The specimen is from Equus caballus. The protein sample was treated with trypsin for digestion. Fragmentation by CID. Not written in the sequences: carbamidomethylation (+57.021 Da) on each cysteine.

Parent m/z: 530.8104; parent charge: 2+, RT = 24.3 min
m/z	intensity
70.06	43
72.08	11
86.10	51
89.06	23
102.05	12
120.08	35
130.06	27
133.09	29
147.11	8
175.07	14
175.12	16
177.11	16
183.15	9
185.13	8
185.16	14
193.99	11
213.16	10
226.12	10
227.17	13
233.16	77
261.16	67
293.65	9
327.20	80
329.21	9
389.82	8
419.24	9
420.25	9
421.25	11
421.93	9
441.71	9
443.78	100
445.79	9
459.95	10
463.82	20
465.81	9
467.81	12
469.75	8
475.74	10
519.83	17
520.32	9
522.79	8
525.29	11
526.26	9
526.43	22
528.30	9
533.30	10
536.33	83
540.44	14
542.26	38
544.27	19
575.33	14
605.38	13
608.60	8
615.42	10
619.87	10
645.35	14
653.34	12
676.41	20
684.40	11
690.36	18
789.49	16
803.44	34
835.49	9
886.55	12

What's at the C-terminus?
R, that is, arginine.

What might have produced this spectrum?
1) SSPLAALFVR (very high)

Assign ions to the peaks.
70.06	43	immonium P
72.08	11	immonium V
86.10	51	immonium L/I
89.06	23	?
102.05	12	?
120.08	35	immonium F
130.06	27	?
133.09	29	?
147.11	8	?
175.07	14	b2
175.12	16	y1
177.11	16	?
183.15	9	?
185.13	8	?
185.16	14	?
193.99	11	?
213.16	10	?
226.12	10	?
227.17	13	?
233.16	77	?
261.16	67	?
293.65	9	?
327.20	80	?
329.21	9	?
389.82	8	?
419.24	9	?
420.25	9	?
421.25	11	y3
421.93	9	?
441.71	9	?
443.78	100	y8^2+
445.79	9	?
459.95	10	?
463.82	20	?
465.81	9	?
467.81	12	?
469.75	8	?
475.74	10	?
519.83	17	?
520.32	9	?
522.79	8	?
525.29	11	?
526.26	9	?
526.43	22	?
528.30	9	?
533.30	10	?
536.33	83	?
540.44	14	?
542.26	38	?
544.27	19	?
575.33	14	?
605.38	13	y5
608.60	8	?
615.42	10	?
619.87	10	?
645.35	14	?
653.34	12	?
676.41	20	y6
684.40	11	?
690.36	18	?
789.49	16	y7
803.44	34	?
835.49	9	?
886.55	12	y8

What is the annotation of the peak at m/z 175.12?
Peak at m/z 175.12, assigned y1: the last residue (R), charge 1+.

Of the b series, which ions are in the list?
b2.

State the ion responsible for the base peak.
The annotation at m/z 443.78 is y8^2+, which stands for the last 8 residues (PLAALFVR), charge 2+.

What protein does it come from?
Hyaluronidase (SPAM1, F7B5T3), residues 266 to 275.